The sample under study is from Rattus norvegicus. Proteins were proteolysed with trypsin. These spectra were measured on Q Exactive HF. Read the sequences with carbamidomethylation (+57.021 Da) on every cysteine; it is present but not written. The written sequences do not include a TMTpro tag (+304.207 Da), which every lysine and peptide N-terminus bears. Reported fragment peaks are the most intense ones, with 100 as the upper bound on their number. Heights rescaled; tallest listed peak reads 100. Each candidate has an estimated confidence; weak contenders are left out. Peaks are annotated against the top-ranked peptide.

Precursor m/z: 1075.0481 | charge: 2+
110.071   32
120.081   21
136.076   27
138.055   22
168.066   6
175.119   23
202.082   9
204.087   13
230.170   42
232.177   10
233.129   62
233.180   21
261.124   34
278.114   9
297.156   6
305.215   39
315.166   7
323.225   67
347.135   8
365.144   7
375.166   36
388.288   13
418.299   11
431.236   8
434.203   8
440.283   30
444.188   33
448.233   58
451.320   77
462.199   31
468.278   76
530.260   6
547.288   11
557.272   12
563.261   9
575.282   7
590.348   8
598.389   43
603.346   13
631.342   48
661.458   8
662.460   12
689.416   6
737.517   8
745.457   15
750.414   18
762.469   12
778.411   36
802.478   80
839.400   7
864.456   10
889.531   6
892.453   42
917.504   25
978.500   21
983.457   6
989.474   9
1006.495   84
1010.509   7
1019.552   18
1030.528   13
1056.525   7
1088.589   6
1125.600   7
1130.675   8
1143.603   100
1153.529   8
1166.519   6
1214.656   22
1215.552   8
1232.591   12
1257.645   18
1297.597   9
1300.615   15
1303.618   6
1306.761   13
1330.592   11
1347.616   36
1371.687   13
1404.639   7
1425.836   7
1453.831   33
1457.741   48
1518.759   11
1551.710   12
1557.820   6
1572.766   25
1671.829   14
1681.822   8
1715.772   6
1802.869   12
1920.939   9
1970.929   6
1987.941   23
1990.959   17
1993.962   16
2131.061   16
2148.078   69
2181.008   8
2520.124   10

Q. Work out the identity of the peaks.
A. 120.08 is imm F | 136.08 is imm Y | 305.22 is whole tag | 440.28 is a1 | 451.32 is y1 | 468.28 is b1 | 598.39 is y2 | 603.35 is a2 | 631.34 is b2 | 745.46 is y3 | 750.41 is a3 | 778.41 is b3 | 802.48 is y4 | 864.46 is a4 | 892.45 is b4 | 917.50 is y5 | 978.50 is a5 | 989.47 is b5-NH3 | 1006.50 is b5 | 1125.60 is y7-H2O | 1143.60 is y7 | 1232.59 is b7 | 1257.65 is y8 | 1330.59 is b8-NH3 | 1347.62 is b8 | 1371.69 is y9 | 1404.64 is b9 | 1518.76 is y10 | 1551.71 is b10 | 1681.82 is y11

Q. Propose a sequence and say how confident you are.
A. YYFNNPEDGFFK
Confidence: high

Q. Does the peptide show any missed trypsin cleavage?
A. None.

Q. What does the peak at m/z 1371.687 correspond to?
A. Peak at m/z 1371.687, assigned y9: the last 9 residues (NNPEDGFFK), charge 1+.